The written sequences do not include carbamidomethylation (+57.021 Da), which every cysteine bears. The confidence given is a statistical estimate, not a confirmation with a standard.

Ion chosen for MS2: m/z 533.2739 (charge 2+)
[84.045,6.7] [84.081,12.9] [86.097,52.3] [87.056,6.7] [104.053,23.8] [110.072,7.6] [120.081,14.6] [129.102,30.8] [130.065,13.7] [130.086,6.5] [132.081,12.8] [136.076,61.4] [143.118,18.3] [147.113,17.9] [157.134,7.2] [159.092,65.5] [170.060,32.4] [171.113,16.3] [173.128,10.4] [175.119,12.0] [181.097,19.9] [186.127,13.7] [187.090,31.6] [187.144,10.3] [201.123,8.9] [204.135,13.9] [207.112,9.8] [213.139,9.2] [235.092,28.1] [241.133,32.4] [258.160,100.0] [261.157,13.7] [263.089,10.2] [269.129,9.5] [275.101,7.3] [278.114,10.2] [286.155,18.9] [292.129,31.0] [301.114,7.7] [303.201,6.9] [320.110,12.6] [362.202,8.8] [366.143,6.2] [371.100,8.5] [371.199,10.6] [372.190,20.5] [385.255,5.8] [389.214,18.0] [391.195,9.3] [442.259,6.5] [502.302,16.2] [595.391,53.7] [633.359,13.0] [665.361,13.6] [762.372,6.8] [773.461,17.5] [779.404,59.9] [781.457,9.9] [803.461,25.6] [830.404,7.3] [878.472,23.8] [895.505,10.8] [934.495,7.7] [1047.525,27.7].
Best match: MMGLATVQSK (firm, 99%)
Elemental formula: C44H80N12O14S2 | Calculated mass: 1064.5358 Da | Mass error: -2.4 ppm | Matched intensity: 21% | Bond coverage: 6 of 9 | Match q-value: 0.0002 | Measured neutral mass: 1064.533 Da | Order not shown by the fragments: A5-V7, Q8-S9
What each peak is: 86.097 immonium L/I, 129.102 y1-H2O, 235.092 a2, 803.461 y8, 104.053 immonium M, 147.113 y1, 633.359 y6, 84.081 immonium K-NH3, 320.110 b3, 263.089 b2, 362.202 y3, 934.495 y9, 84.045 immonium Q-NH3, 130.086 y1-NH3

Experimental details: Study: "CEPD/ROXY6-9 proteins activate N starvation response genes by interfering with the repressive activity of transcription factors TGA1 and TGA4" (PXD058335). Material from Arabidopsis thaliana was analysed. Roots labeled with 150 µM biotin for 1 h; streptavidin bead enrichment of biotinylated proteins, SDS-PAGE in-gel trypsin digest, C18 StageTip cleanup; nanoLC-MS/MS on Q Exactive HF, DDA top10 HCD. Protease for the digest: trypsin. Data acquired on Q Exactive HF. Processing: isotope clusters collapsed and converted to charge 1; other peaks left as measured.